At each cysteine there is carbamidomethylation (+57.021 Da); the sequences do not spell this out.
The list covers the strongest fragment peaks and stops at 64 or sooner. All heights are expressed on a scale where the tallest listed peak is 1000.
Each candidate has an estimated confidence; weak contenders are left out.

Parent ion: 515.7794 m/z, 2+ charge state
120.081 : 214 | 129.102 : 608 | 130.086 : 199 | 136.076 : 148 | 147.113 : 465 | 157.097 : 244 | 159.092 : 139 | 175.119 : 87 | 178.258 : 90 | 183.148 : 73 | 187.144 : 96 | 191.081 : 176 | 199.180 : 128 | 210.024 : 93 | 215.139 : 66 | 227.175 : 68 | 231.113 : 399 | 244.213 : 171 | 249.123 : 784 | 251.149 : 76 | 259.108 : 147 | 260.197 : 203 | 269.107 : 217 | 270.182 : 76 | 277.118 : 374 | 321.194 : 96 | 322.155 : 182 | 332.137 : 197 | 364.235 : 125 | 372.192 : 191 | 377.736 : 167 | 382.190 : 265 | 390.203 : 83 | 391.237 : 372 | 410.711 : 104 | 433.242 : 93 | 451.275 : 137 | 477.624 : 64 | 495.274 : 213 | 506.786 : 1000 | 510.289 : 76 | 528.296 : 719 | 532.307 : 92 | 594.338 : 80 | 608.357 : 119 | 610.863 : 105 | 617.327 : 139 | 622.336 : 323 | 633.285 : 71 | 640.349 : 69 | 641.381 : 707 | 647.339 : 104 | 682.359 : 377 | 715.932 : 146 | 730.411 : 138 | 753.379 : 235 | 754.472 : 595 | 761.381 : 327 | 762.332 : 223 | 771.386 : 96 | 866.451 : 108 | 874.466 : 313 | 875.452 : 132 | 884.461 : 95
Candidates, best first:
1. (+43.01)-ILNDVSQAK	90%
PTMs: carbamylation on the N-terminus
Precursor neutral mass: 1029.544 Da
Order taken from the database: S6-A8
Assigned peaks: 147.113 (y1); 433.242 (y4); 532.307 (y5); 647.339 (y6); 761.381 (y7); 874.466 (y8); 157.097 (b1); 270.182 (b2); 130.086 (y1-NH3); 372.192 (y7-H2O^2+); 129.102 (a1)

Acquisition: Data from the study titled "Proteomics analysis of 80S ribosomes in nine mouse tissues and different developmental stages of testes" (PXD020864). Sample origin: Mus musculus. Conditions of this sample: material: kidney; time: adult; extract: 80S ribosome (monosome) proteins. The digestion used trypsin. Note that the data were acquired on Orbitrap Fusion Lumos with HCD fragmentation.